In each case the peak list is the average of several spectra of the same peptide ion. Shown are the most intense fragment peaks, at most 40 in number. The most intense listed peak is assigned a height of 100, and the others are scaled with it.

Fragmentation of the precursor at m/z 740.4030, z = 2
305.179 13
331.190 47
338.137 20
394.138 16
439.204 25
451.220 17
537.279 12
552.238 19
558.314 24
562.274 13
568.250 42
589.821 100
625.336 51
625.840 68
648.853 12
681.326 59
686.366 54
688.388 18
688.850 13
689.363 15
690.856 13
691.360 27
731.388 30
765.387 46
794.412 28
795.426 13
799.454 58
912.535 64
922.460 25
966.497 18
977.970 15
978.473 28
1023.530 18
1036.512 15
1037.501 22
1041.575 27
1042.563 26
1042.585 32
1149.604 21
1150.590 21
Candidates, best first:
1. VMAHELLQGGLPSK [confident, 99%]
PTMs: none
Molecular formula: C65H110N18O19S
Theoretical neutral mass: 1478.7915 Da
Bonds covered: 10 of 13
Residues whose order the peaks leave open: P12-K14
Ions assigned: 331.190 y3; 338.137 internal AHE; 439.204 b4; 451.220 internal AHEL; 558.314 y6; 568.250 b5; 589.821 y11^2+; 625.336 y12^2+; 625.840 y12^2+ iso1; 681.326 b6; 686.366 y7; 690.856 y13^2+; 731.388 precursor-H2O^2+; 794.412 b7; 795.426 b7 iso1; 799.454 y8; 912.535 y9; 922.460 b8; 1036.512 b10; 1041.575 y10; 1042.563 y10 iso1; 1042.585 y10 iso1

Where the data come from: The origin of the sample is Zea mays. Precursor fragmentation: CID.